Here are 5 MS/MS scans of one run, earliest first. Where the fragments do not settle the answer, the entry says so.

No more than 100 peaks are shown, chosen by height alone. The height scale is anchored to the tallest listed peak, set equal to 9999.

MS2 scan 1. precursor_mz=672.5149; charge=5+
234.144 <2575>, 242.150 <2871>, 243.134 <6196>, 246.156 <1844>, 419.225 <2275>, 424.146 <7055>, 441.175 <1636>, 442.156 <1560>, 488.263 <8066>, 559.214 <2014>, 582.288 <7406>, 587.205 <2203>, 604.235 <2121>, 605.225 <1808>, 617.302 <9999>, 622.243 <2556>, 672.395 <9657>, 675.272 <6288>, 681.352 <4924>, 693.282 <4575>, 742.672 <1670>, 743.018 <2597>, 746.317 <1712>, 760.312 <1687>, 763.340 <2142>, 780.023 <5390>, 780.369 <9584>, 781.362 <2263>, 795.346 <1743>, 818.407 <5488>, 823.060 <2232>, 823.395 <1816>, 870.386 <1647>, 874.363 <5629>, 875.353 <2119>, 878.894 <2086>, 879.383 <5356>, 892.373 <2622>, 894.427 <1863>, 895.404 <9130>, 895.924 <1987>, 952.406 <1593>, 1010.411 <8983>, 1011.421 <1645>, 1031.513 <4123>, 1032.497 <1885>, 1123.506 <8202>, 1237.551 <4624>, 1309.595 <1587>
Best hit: QGDGTYAAQIQLADHNGETGHYNVHVYGQSK (90%)
Bond coverage: 11 of 30
Peaks accounted for: y2 = 234.144, internal QI = 242.150, y4 = 419.225, b5-H2O = 441.175, b5-NH3 = 442.156, y5 = 582.288, b6-H2O = 604.235, b6-NH3 = 605.225, b6 = 622.243, b7-H2O = 675.272, y6 = 681.352, b7 = 693.282, y20+++ = 742.672, b8-H2O = 746.317, y7 = 818.407, y22+++ = 823.060, y22+++ isotope = 823.395, b9-H2O = 874.363, b9-NH3 = 875.353, b9 = 892.373, y16++ = 895.404, y9 = 1031.513

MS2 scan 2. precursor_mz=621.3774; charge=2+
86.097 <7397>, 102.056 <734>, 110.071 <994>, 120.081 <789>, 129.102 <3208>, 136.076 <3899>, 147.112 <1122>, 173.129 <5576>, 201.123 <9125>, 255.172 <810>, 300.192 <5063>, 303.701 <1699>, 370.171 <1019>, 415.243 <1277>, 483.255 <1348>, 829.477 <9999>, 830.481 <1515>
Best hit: SLVIPNSALVTK (90%)
Bond coverage: 4 of 11
From protein: Efflux RND transporter periplasmic adaptor subunit (IGS65_003825, A0AAX1K4G5)
Protein's organism: Streptococcus mutans
Peaks accounted for: immonium L/I = 86.097, y1-H2O = 129.102, y1 = 147.112, a2 = 173.129, b2 = 201.123, b3 = 300.192, internal PNSA = 370.171, y8++ = 415.243, internal PNSAL = 483.255, y8 = 829.477, y8 isotope = 830.481

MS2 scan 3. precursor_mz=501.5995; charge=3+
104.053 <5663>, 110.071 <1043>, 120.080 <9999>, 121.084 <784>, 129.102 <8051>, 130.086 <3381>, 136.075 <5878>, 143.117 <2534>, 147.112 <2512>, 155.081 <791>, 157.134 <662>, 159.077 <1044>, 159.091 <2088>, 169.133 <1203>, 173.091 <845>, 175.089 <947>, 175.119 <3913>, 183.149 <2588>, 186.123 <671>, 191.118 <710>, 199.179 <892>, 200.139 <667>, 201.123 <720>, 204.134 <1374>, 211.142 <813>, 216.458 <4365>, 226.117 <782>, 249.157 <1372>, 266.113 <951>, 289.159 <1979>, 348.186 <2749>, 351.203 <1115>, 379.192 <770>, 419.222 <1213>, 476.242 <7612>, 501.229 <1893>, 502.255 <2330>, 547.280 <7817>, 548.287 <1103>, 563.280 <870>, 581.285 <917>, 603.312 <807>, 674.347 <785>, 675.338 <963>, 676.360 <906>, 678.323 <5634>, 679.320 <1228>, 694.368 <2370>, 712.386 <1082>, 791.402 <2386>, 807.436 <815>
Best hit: TTEGPLLIMAGAGSGK (99%)
Bond coverage: 8 of 15
From protein: ATP-dependent DNA helicase (pcrA, A0AAX1K3J8)
Protein's organism: Streptococcus mutans
Peaks accounted for: immonium M = 104.053, y1-H2O = 129.102, y1-NH3 = 130.086, y1 = 147.112, internal GP = 155.081, internal PL-CO = 183.149, y2-H2O = 186.123, y2 = 204.134, internal PL = 211.142, y4 = 348.186, y5 = 419.222, y6 = 476.242, y7 = 547.280, y7 isotope = 548.287, b6-H2O = 581.285, y8 = 678.323, y8 isotope = 679.320, b7-H2O = 694.368, b7 = 712.386, y9 = 791.402

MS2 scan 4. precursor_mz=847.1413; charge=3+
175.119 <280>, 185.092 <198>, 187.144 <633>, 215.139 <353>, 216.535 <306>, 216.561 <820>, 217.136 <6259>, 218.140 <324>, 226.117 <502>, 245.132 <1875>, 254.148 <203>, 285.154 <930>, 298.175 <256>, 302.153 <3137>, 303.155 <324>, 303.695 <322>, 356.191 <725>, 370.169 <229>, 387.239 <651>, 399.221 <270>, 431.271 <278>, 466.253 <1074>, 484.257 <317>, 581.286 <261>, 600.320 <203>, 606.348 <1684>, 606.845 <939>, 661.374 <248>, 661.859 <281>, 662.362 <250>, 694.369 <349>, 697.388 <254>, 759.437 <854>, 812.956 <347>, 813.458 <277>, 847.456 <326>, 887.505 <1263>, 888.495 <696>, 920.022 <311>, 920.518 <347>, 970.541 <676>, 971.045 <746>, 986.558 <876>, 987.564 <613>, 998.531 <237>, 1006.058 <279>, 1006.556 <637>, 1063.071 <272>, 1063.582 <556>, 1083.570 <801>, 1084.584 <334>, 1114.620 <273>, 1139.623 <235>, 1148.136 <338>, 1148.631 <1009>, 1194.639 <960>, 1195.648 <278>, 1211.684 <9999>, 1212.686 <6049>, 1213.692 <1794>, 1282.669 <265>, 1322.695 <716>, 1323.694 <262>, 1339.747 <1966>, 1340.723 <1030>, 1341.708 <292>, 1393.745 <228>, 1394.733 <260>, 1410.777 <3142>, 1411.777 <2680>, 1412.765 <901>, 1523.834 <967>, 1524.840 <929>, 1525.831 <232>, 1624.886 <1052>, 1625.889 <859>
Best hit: MIGLNATTLTIAQPQVQTNIQRK (99%)
Bond coverage: 16 of 22
Peaks accounted for: internal TL-CO = 187.144, internal TL = 215.139, a2 = 217.136, a2 isotope = 218.140, internal QP = 226.117, b2 = 245.132, internal GLN = 285.154, b3 = 302.153, b3 isotope = 303.155, internal QVQ = 356.191, y3 = 431.271, b6 = 600.320, y10++ = 606.348, y10++ isotope = 606.845, y11-H2O++ = 661.374, y11-NH3++ = 661.859, y11-NH3++ isotope = 662.362, y12-NH3++ = 697.388, y6 = 759.437, y14++ = 812.956, y14++ isotope = 813.458, y7 = 887.505, y16++ = 920.022, y16++ isotope = 920.518, y17++ = 970.541, y17++ isotope = 971.045, y8 = 986.558, y8 isotope = 987.564, b10-H2O = 998.531, y18++ = 1006.058, y18++ isotope = 1006.556, y19++ = 1063.071, y9 = 1114.620, y21-NH3++ = 1139.623, y21++ = 1148.136, y10-NH3 = 1194.639, y10-NH3 isotope = 1195.648, y10 = 1211.684, y10 isotope = 1212.686, y10 2nd isotope = 1213.692, y11-NH3 = 1322.695, y11-NH3 isotope = 1323.694, y11 = 1339.747, y12-NH3 = 1393.745, y12 = 1410.777, y12 isotope = 1411.777, y13 = 1523.834, y13 isotope = 1524.840, y13 2nd isotope = 1525.831, y14 = 1624.886, y14 isotope = 1625.889

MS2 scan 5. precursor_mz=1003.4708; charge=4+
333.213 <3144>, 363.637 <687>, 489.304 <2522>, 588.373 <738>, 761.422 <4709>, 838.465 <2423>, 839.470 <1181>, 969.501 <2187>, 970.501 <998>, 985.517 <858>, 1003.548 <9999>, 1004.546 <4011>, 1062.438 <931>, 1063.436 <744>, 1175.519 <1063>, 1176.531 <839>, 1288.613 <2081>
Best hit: AKEAFDDNGNIINQGTVDFLETC[+57.0215]LDNFMSYVGVVSK (60%)
Peaks accounted for: y3 = 333.213, y5 = 489.304, y6 = 588.373, y8 = 838.465, y8 isotope = 839.470, y9 = 969.501, y9 isotope = 970.501, b10 = 1062.438, b10 isotope = 1063.436, b11 = 1175.519, b11 isotope = 1176.531, b12 = 1288.613

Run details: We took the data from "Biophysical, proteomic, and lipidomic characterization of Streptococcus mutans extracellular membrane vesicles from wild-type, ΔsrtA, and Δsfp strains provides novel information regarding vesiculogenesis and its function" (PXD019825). Sample source (organism): Streptococcus mutans serotype C. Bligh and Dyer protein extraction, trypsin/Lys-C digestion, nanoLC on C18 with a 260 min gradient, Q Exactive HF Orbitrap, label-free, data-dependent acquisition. The sample: material: cytoplasmic membrane; medium: Terleckyj defined medium; genotype: srtA deletion. Protease used: trypsin. The mass spectrometer used for acquisition was Q Exactive HF.